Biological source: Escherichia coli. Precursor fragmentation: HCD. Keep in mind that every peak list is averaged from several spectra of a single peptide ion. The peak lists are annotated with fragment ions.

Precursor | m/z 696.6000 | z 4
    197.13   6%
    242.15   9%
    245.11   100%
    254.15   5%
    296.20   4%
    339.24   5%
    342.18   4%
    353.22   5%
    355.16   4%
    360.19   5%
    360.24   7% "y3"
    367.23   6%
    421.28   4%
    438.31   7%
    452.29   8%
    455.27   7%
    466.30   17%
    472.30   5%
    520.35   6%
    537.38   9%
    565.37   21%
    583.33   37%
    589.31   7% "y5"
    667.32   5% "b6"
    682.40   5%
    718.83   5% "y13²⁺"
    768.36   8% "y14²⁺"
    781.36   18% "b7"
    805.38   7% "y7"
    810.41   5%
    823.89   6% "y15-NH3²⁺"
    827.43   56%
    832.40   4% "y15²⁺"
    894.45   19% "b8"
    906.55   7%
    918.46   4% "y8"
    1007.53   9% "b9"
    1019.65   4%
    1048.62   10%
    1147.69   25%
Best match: AHPDVFNILLQVMDNGTLTDNN(+0.98)GRK (probable); alternatively AHPDVFNILLQVMDNGTLTDN(+0.98)NGRK (unlikely)
The doubt is over which residue is modified.
Elemental formula: C119H191N35O40S; Intensity explained: 20%; Source protein: ATP-dependent Clp protease ATP-binding subunit ClpA (clpA, P0ABH9); Organism: Escherichia coli; Order not fixed by the main ion series: A1-F6, M13-T17, T19-D20, N21-N22, G23-K25